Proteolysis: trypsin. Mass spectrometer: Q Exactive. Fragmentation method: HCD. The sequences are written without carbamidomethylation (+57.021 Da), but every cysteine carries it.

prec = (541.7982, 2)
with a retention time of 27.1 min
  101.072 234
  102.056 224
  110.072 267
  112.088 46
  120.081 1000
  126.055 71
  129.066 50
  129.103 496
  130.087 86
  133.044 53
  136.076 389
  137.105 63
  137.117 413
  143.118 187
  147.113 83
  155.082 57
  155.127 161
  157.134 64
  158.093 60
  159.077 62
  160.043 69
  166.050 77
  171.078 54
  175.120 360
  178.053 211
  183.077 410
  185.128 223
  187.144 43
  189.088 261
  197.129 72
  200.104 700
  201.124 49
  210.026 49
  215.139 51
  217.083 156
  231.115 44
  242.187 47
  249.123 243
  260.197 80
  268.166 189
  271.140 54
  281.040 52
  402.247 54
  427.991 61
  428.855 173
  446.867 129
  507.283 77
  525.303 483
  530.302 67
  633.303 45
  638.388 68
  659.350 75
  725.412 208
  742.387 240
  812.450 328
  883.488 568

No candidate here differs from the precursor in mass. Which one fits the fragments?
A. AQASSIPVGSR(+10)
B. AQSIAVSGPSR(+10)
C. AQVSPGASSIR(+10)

A, AQASSIPVGSR(+10). Number of matched b and y ions: 7 for A, 3 for B and 3 for C.

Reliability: 99%
Peak identities: y1 = 185.128, y5 = 525.303, y6 = 638.388, y8 = 812.450, y9 = 883.488, b2 = 200.104, b3 = 271.140, b2-NH3 = 183.077, imm(Q) = 101.072